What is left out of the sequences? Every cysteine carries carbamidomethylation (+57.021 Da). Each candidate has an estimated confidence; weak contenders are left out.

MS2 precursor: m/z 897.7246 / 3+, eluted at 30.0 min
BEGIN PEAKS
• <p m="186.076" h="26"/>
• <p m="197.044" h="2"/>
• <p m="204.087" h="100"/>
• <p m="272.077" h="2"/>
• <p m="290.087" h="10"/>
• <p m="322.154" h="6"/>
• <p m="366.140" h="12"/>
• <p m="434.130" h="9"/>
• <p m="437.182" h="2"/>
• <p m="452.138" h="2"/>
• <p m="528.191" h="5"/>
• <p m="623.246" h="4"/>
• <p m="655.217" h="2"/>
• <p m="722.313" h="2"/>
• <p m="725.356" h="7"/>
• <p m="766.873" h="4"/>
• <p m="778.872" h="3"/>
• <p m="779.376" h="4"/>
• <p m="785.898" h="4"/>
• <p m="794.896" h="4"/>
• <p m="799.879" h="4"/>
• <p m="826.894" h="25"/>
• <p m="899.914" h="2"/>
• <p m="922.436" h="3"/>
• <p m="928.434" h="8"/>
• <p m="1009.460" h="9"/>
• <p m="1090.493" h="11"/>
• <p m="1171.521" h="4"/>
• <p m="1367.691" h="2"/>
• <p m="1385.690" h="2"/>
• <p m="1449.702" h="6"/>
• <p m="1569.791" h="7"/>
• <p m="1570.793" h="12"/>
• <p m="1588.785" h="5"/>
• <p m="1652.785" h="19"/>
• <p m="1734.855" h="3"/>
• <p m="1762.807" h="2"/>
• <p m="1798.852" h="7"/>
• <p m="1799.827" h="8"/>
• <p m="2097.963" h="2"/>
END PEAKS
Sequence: KVDNASLVADDM[+15.9949]R carrying about 1241 Da of N-glycan of unsettled composition
Assignment confidence: fairly confident
Precursor neutral mass: 2690.152 Da
Fragment matches: ox HexNAc-H2O (186.076), ox HexNAc (204.087), y(2) (322.154), ox HexHexNAc (366.140), y(3) (437.182), ox Hex2HexNAc (528.191), y(5) (623.246), y(6) (722.313), Y0++ (725.356), Y1++ (826.894), y(8) (922.436), Y2++ (928.434), Y3++ (1009.460), y(10)-NH3 (1090.493), Y5++ (1171.521), Y0 (1449.702), Y1 (1652.785), Y1+Fuc (1798.852)

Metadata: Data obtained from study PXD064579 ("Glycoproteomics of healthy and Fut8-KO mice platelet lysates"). The origin of the sample is Mus musculus. For digestion, trypsin was used. Spectra from Orbitrap Exploris 480, fragmentation method HCD.